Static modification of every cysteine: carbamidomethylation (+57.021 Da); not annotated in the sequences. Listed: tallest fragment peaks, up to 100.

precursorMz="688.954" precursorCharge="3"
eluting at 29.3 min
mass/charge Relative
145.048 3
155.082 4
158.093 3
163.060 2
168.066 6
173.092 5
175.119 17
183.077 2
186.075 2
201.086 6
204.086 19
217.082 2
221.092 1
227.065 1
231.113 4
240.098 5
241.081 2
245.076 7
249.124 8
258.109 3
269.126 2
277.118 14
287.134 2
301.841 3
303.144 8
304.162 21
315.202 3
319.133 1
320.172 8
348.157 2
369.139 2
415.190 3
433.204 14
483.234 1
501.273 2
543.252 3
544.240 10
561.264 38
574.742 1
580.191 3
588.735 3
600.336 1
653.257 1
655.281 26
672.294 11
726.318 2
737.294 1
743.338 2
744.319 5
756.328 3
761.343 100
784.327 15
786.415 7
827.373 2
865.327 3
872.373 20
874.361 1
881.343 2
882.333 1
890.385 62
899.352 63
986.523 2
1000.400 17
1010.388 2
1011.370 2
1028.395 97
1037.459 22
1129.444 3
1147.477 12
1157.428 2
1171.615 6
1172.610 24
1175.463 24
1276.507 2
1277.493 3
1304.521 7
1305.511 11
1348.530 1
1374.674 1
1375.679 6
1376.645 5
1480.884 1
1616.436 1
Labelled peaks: 175.119 -> y1 | 304.162 -> y2 | 433.204 -> y3 | 561.264 -> y4 | 761.343 -> y6 | 890.385 -> y7 | 1037.459 -> y8 | 320.172 -> b2 | 483.234 -> b3 | 655.281 -> b5 | 784.327 -> b6 | 899.352 -> b7 | 1028.395 -> b8 | 1175.463 -> b9 | 881.343 -> b14++ | 158.093 -> y1-NH3 | 287.134 -> y2-NH3 | 415.190 -> y3-H2O | 543.252 -> y4-H2O | 544.240 -> y4-NH3 | 672.294 -> y5-H2O | 743.338 -> y6-H2O | 744.319 -> y6-NH3 | 872.373 -> y7-H2O | 574.742 -> y9-H2O++ | 303.144 -> b2-NH3 | 882.333 -> b7-NH3 | 1010.388 -> b8-H2O | 1011.370 -> b8-NH3 | 756.328 -> a6 | 1000.400 -> a8 | 173.092 -> int. EA-CO | 183.077 -> int. EA-H2O | 201.086 -> int. EA | 217.082 -> int. DE-CO | 221.092 -> int. YG | 227.065 -> int. DE-H2O | 240.098 -> int. EQ-H2O | 245.076 -> int. DE | 249.124 -> int. EF-CO | 258.109 -> int. EQ | 277.118 -> int. EF | 348.157 -> int. FEA
Proposed peptide: YRYGDEDEFEAEQEER (confidence 99%)
Formula: C87H121N23O36
Calculated mass: 2063.8345 Da
Matched intensity: 80%
Backbone bonds with an ion: 12 of 15
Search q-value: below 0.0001
Protein: FACT complex subunit (SMACR_03231, A0A8S8ZZT4)
Location: 588-603
Order taken from the database: Y1-R2, G4-D5, A11-E12

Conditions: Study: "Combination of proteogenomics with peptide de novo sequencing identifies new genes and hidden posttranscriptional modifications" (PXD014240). Material from Sordaria macrospora was analysed. Recorded for this sample: strain: R19027 (wild type); genotype: wild type; genome: PRJNA391581; material: mycelium; time: 7 days; medium: BMM liquid medium; method: trypsin digestion, pH 8. Digestion protease: trypsin.